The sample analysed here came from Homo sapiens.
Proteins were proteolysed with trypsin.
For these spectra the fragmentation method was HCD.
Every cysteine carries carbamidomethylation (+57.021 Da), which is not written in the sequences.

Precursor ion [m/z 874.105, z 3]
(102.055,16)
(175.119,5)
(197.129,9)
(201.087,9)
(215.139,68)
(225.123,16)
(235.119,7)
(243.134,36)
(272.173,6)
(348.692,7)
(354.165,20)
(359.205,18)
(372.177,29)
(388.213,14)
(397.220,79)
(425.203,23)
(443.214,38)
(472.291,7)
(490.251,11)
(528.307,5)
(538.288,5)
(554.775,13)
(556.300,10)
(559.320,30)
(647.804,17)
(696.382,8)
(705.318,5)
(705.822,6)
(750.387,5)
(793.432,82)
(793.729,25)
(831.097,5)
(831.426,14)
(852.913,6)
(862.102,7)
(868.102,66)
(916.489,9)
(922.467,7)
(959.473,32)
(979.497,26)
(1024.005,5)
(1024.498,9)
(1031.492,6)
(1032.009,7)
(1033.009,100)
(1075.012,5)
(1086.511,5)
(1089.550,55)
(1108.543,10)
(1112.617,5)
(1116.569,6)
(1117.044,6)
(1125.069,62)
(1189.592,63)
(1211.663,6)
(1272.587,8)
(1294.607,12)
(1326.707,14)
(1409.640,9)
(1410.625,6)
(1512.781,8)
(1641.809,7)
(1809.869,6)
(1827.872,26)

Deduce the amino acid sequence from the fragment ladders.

Charge 3+ and m/z 874.105 put the neutral mass of the precursor at 2619.293 Da.

y ladder, starting at 19.018 for water plus a proton, read from the C-terminus:
y1 175.119: +156.101 = R
y2 272.173: +97.054 = P
y3 359.205: +87.032 = S
y4 472.291: +113.086 = L/I
y5 559.320: +87.029 = S
y6 696.382: +137.062 = H
y7 793.432: +97.050 = P
y8 922.467: +129.035 = E
y9 979.497: +57.030 = G
y10 1108.543: +129.046 = E
y? 1294.607: +186.064 = possibly W, or A + D, or E + G (order not shown)
y? 1409.640: +115.033 = D
Step from the last y ion to MH+: 1210.66 = a gap, not read here

The b ions, taken from the N-terminus, build up from a proton (1.007):
b2 243.134: +242.127 = possibly E + L/I, or K + N (order not shown)
b3 372.177: +129.043 = E
b4 443.214: +71.037 = A
b5 556.300: +113.086 = L/I
b? 916.489: +360.189 = a gap, not read here
b? 1112.617: +196.128 = possibly P + V (order not shown)
b? 1326.707: +214.090 = possibly D + V (order not shown)
b? 1512.781: +186.074 = possibly W, or A + D, or E + G (order not shown)
b? 1641.809: +129.028 = E
b? 1827.872: +186.063 = possibly W, or A + D, or E + G (order not shown)

b 1112.617 plus y 1409.640 differs from the neutral mass plus two protons by 99.05 = V

These singly charged ions give only part of the sequence: [242.127 Da]EAL[360.189 Da][196.128 Da]VD[186.074 Da]EGEPHSLSPR. L stands for leucine or isoleucine, which have the same mass.

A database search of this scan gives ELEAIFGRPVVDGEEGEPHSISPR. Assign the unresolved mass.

242.127 Da is EL, whose residues add up to 242.127.
360.189 Da is FGR, whose residues add up to 360.191.
196.128 Da is PV, whose residues add up to 196.121.
186.074 Da is GE, whose residues add up to 186.064.
The peptide's calculated mass is 2619.293 Da.

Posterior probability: 99%
Peak labels: 1033.009 -> y19^2 | 793.432 -> y7 | 397.220 -> y7^2 | 215.139 -> a2 | 868.102 -> precursor-H2O^3 | 1189.592 -> y22^2 | 1125.069 -> y21^2 | 1089.550 -> y20^2 | 443.214 -> b4 | 243.134 -> b2 | 959.473 -> y18^2 | 559.320 -> y5 | 372.177 -> b3 | 979.497 -> y9 | 1827.872 -> b17 | 425.203 -> b4-H2O | 354.165 -> b3-H2O | 359.205 -> y3 | 647.804 -> y12^2 | 102.055 -> a1 | 225.123 -> b2-H2O | 388.213 -> y7-H2O^2 | 1326.707 -> b12 | 831.426 -> y23^3 13C | 554.775 -> y10^2 | 1294.607 -> y12 | 490.251 -> y9^2 | 1108.543 -> y10 | 556.300 -> b5 | 197.129 -> int PV | 201.087 -> int EA | 916.489 -> b8 | 1409.640 -> y13 | 1024.498 -> y19-NH3^2 | 696.382 -> y6 | 1512.781 -> b14 | 235.119 -> int PH | 922.467 -> y8 | 1641.809 -> b15 | 348.692 -> y6^2 | 472.291 -> y4 | 1031.492 -> b19^2 | 272.173 -> y2 | 852.913 -> y16^2 | 705.822 -> y13^2 13C | 1809.869 -> b17-H2O | 1116.569 -> y21-NH3^2 | 831.097 -> y23^3 | 528.307 -> a5 | 175.119 -> y1 | 538.288 -> b5-H2O | 1075.012 -> b20^2 | 705.318 -> y13^2 | 1024.005 -> y19-H2O^2 | 1112.617 -> b10 | 750.387 -> y21^3